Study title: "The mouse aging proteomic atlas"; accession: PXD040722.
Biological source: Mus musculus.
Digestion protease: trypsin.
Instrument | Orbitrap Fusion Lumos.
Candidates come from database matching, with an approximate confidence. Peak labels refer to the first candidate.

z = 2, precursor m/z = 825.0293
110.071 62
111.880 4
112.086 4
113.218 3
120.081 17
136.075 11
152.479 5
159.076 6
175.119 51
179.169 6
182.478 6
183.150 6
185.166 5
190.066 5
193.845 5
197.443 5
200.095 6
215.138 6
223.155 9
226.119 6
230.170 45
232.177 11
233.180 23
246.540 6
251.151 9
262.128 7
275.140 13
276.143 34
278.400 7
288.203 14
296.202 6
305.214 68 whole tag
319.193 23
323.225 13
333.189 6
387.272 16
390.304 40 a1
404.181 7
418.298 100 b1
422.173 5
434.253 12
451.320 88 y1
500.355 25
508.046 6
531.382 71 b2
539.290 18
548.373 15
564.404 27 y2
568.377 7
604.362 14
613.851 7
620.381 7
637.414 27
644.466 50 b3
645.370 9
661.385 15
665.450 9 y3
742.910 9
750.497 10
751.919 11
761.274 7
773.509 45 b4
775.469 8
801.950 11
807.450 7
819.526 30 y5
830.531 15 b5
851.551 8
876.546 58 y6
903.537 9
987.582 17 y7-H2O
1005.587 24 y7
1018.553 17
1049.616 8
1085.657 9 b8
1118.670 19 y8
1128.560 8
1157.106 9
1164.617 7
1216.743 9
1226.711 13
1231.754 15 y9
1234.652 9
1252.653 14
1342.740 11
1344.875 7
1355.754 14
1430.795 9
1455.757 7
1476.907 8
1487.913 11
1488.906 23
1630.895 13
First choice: (tmtpro)-ILLEGPGTLK(tmtpro)
Estimated confidence: very high, 99%
Formula: C64[13C]14H135N13[15N]4O20
Calculated mass: 1648.0420 Da
Intensity explained: 43%
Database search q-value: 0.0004
Precursor neutral mass: 1648.044 Da
Residues whose order the peaks leave open: P6-G7